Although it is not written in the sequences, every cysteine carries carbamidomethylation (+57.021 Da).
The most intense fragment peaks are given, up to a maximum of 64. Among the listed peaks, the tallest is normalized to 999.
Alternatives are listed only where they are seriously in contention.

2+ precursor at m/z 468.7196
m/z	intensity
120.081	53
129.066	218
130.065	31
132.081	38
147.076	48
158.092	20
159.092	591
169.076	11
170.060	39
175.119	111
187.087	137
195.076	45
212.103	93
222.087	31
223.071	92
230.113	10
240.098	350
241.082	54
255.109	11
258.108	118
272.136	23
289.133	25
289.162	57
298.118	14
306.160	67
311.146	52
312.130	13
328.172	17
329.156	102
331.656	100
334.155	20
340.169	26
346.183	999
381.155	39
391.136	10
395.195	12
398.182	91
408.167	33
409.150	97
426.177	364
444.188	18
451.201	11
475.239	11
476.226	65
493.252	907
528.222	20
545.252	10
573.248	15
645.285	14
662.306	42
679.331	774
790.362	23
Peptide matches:
1. EQWFGNR (0.99)
Explained intensity: 80%
Bond coverage: 5 of 6
Protein: CD44 antigen (CD44, P16070)
Residues: 401-407
Organism: Homo sapiens
Stretches of unproven order: E1-Q2
Ion assignments: y3 346.183 | y4 493.252 | y5 679.331 | immonium W 159.092 | b3-H2O 426.177 | b2-H2O 240.098 | b2 258.108 | y1 175.119 | y3-NH3 329.156 | y5-NH3++ 331.656 | internal-WF-CO 306.160 | y4-NH3 476.226 | y2 289.162 | b2-NH3 241.082 | immonium F 120.081 | y5-NH3 662.306 | y5++ 340.169 | y2-NH3 272.136 | y6-NH3 790.362 | y1-NH3 158.092 | internal-WF 334.155 | b3 444.188 | y3-H2O 328.172 | b4-H2O 573.248 | y4-H2O 475.239 | a2 230.113

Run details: Origin (species): Homo sapiens. The protein sample was treated with trypsin for digestion. Fragmentation = HCD.